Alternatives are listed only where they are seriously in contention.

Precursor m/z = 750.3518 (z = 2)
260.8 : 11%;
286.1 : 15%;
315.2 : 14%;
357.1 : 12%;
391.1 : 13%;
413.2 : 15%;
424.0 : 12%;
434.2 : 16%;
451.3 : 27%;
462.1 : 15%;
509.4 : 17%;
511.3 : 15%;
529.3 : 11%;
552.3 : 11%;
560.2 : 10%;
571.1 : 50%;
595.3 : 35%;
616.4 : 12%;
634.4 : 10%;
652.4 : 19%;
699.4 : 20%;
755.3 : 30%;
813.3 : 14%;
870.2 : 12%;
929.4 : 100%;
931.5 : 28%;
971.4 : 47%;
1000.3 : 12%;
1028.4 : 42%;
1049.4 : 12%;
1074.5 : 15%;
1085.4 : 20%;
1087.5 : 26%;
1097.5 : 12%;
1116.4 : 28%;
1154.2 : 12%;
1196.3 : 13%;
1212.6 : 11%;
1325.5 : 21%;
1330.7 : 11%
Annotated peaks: 451.3 is y3 +YLR, 595.3 is y5 +GS, 755.3 is y6 +C[+57.0215], 971.4 is y8 +SE, 1028.4 is y9 +G, 529.3 is b6, 616.4 is b7 +S, 1049.4 is b11, 1325.5 is b13 +YL, 434.2 is y3-17, 1097.5 is y10-18, 634.4 is y12-18^2, 511.3 is b6-18, 286.1 is a3, 357.1 is a4
Best candidate: VDVASGSEC[+57.0215]GSYLR (confidence 99%)
Modified residues: carbamidomethylation on C9 | Elemental formula: C61H98N18O24S | Calculated mass: 1498.6722 Da | Bond coverage: 7 of 13 | Measured neutral mass: 1498.689 Da

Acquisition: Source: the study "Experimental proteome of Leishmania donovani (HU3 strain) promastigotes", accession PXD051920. Sampled organism(s): Leishmania donovani. Deep proteome profiling of Leishmania donovani HU3 promastigotes used for proteogenomic re-annotation of the genome, including new protein-coding genes, N-terminal extensions and post-translational modifications. A single cultured sample was digested by different procedures (S-Trap or in-gel, trypsin or chymotrypsin) and analysed by LC-MS/MS; there are no experimental groups. Experimental condition: strain: HU3; material: promastigote cells; time: mid-logarithmic growth phase; medium: RPMI with 10% fetal bovine serum and hemin. Protease: trypsin. These spectra were measured on LTQ Orbitrap Velos. Fragment m/z values are accurate only to about 0.5.